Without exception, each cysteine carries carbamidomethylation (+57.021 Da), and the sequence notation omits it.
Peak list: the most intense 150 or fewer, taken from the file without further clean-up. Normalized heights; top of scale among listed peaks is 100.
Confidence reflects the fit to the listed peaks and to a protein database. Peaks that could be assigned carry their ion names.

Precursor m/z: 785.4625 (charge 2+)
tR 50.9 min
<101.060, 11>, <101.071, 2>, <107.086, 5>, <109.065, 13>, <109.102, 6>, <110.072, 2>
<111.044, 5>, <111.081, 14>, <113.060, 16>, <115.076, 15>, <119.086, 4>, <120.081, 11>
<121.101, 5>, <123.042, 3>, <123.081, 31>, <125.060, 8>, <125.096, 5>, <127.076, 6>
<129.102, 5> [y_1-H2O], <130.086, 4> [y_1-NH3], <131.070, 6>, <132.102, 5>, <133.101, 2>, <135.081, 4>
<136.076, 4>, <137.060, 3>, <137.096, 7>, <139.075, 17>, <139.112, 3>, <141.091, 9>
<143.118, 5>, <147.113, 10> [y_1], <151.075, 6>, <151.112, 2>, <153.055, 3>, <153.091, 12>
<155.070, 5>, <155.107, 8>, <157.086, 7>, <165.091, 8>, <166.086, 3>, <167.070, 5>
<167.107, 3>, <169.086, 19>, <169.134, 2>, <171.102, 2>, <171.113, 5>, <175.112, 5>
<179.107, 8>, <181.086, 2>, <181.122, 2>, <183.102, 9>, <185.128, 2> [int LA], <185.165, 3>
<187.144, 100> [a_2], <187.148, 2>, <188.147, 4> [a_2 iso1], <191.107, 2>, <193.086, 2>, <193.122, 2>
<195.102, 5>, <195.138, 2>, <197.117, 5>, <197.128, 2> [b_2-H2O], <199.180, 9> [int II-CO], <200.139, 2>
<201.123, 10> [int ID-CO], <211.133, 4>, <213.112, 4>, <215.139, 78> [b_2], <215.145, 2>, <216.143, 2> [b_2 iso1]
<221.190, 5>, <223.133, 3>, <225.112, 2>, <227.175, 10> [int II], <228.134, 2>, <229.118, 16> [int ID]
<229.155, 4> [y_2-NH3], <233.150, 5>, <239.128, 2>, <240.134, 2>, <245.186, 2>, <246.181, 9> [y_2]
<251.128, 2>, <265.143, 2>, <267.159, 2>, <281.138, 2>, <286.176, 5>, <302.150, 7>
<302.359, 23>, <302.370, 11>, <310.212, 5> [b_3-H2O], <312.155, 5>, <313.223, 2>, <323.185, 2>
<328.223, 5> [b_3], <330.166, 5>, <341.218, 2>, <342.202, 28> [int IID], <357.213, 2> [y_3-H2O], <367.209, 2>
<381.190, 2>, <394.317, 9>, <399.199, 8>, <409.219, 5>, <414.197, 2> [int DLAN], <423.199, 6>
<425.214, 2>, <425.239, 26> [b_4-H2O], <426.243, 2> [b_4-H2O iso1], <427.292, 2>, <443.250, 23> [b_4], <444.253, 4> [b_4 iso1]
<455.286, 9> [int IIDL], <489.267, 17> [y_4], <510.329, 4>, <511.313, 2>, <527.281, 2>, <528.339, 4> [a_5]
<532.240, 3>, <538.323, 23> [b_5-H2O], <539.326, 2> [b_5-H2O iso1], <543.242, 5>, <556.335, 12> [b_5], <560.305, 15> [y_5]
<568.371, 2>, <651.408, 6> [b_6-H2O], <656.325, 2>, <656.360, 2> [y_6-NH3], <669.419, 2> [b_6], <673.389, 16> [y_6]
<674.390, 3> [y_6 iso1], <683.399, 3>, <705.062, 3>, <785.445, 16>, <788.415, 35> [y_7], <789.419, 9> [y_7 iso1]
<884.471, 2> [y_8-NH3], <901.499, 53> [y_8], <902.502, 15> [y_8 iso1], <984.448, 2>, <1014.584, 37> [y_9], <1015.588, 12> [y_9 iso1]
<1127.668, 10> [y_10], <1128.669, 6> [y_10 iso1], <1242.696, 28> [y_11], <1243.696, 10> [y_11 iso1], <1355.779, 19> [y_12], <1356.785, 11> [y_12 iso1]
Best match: TIIDLLIDLANEVK
Reliability: 99%
Modifications: none | Chemical formula: C71H124N16O23 | Calculated mass: 1568.9025 Da | Precursor error: +5.0 ppm | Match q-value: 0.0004 | Residues the ladder does not order: T1-I2, N11-E12

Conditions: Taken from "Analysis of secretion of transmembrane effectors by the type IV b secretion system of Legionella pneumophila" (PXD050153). Sample from Legionella pneumophila. The proteins were cleaved with trypsin. Spectra were acquired by HCD fragmentation; the instrument was Q Exactive.